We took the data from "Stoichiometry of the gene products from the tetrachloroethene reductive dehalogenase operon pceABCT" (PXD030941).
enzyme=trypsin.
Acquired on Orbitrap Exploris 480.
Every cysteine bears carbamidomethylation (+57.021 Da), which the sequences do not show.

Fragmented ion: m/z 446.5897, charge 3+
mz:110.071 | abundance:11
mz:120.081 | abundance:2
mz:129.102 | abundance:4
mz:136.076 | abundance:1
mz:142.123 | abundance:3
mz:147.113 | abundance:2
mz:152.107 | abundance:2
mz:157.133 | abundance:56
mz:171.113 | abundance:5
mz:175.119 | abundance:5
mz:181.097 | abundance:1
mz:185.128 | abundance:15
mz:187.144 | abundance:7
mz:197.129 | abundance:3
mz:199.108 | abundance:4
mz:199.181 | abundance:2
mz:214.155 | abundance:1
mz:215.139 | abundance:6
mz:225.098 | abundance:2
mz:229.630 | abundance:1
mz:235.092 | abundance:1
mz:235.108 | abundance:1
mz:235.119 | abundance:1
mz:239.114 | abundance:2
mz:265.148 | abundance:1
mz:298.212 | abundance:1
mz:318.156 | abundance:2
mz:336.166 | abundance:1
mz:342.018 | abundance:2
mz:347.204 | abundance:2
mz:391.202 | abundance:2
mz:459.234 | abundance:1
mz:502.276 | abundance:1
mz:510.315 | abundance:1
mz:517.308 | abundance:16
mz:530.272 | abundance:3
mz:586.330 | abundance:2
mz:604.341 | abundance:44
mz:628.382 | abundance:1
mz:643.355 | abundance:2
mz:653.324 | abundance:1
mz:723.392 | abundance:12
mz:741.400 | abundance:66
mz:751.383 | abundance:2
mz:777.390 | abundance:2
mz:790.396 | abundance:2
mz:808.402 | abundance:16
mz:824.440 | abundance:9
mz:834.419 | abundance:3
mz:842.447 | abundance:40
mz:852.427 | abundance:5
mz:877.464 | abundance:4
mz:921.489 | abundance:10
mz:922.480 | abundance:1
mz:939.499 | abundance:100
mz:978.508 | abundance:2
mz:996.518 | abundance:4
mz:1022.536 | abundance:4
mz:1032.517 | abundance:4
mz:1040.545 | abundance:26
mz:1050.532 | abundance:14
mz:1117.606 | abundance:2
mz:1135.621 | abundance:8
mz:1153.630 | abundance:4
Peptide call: AILTPTHSGLTAR
Certainty: 99%
Calculated mass: 1336.7463 Da
Precursor mass error: +0.7 ppm
Explained intensity: 82%
Cleavages seen: 9 of 12
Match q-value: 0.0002
Observed mass: 1336.747 Da
Residues whose order the peaks leave open: A1-I2, G9-L10, T11-A12
Fragment ions:
- 110.071: imm. H
- 157.133: a2
- 171.113: internal GL
- 175.119: y1
- 181.097: internal TP-H2O
- 185.128: b2
- 187.144: internal LT-CO
- 197.129: internal LT-H2O
- 199.108: internal TP
- 215.139: internal LT
- 225.098: internal HS
- 239.114: internal TH
- 298.212: b3
- 318.156: internal PTH-H2O
- 336.166: internal PTH
- 347.204: y3
- 517.308: y5
- 586.330: y6-H2O
- 604.341: y6
- 723.392: y7-H2O
- 741.400: y7
- 824.440: y8-H2O
- 842.447: y8
- 921.489: y9-H2O
- 922.480: y9-NH3
- 939.499: y9
- 1022.536: y10-H2O
- 1040.545: y10
- 1135.621: y11-H2O
- 1153.630: y11